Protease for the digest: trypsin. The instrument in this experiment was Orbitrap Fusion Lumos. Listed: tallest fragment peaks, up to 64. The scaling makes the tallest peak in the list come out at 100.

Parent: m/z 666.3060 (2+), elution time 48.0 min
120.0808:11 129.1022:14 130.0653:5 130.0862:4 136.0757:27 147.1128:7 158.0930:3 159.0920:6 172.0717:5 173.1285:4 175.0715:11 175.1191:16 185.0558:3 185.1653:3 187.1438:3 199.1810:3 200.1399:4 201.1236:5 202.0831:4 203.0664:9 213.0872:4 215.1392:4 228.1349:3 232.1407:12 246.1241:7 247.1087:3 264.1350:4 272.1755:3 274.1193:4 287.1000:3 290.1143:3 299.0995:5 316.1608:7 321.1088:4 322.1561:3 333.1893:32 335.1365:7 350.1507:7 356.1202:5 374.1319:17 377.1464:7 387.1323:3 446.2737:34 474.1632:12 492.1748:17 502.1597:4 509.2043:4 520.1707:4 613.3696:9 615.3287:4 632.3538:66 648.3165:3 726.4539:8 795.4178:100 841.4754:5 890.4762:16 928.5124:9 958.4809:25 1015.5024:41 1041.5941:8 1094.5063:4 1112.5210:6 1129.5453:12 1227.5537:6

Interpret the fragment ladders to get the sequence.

Neutral mass 1330.597 Da (precursor m/z 666.3060, 2+).

y ladder, read from the C-terminal end, beginning with water plus a proton (19.018):
y1 175.1191: +156.1013 = R
y2 232.1407: +57.0216 = G
y3 333.1893: +101.0486 = T
y4 446.2737: +113.0844 = L/I
y5 632.3538: +186.0801 = W
y6 795.4178: +163.0640 = Y
y7 958.4809: +163.0631 = Y
y8 1015.5024: +57.0215 = G
y9 1129.5453: +114.0429 = N
Between the last y ion and the whole peptide (MH+): 202.06 = maybe A + M, or C + V, or D + S; order not shown

b-ion series, N-terminus onward, starting at 1.007 (a proton):
b2 203.0664: +202.0591 = maybe A + M, or C + V, or D + S; order not shown
b4 374.1319: +171.0655 = maybe G + N; order not shown

Result: [202.0591 Da]NGYYWLTGR, incomplete where a mass is shown. Mass does not tell L from I, so L stands for either.

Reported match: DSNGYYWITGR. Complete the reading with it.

202.0591 = DS (calculated 202.059)
Calculated mass 1330.594 Da; observed 1330.597 Da.

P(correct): 0.99
Interpreted peaks: 136.0757: Imm-Y, 158.0930: y1-17, 159.0920: Imm-W, 172.0717: NG internal, 175.0715: a2, 175.1191: y1, 185.0558: b2-18, 187.1438: IT-28 internal, 202.0831: SN internal, 203.0664: b2, 215.1392: IT internal, 232.1407: y2, 299.0995: b3-18, 316.1608: y3-17, 322.1561: YW-28 internal, 333.1893: y3, 335.1365: NGY internal, 350.1507: YW internal, 356.1202: b4-18, 374.1319: b4, 446.2737: y4, 520.1707: b5-17, 615.3287: y5-17, 632.3538: y5, 795.4178: y6, 958.4809: y7, 1015.5024: y8, 1112.5210: y9-17, 1129.5453: y9